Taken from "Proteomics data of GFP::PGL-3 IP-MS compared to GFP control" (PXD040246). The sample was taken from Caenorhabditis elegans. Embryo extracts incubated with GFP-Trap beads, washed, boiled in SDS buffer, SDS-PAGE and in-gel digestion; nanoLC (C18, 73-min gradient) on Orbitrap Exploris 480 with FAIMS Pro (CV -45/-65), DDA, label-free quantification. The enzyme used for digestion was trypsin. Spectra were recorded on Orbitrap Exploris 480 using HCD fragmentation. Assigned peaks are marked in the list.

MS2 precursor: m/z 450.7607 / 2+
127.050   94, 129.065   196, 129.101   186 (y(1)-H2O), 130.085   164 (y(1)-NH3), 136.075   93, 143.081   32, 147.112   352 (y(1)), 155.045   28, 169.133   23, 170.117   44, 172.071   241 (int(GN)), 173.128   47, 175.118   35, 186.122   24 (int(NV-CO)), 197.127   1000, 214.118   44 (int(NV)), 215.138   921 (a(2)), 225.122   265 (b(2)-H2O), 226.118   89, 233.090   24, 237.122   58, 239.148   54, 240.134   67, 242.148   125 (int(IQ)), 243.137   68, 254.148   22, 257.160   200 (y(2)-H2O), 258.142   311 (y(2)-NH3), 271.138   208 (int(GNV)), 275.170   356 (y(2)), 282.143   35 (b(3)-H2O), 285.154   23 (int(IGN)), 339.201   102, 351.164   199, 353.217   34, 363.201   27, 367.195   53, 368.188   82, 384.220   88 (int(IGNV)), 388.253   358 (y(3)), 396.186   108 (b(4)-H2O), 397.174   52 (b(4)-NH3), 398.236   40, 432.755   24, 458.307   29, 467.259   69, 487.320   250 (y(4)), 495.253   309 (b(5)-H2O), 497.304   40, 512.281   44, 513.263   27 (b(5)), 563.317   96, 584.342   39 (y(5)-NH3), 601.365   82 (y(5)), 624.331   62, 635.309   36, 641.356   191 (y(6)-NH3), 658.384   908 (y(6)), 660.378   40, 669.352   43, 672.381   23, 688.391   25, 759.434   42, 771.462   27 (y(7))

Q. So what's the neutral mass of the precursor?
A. 899.507 Da, obtained as 2 × (m/z − 1.00728).

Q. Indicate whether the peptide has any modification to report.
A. The answer is no.

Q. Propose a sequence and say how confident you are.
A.
1. EIGNVIQK [99%]

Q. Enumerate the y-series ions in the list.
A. y1, y2, y3, y4, y5, y6 and y7.

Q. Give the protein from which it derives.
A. Methionine aminopeptidase (map-1, Q965Y1), residues 253 to 260.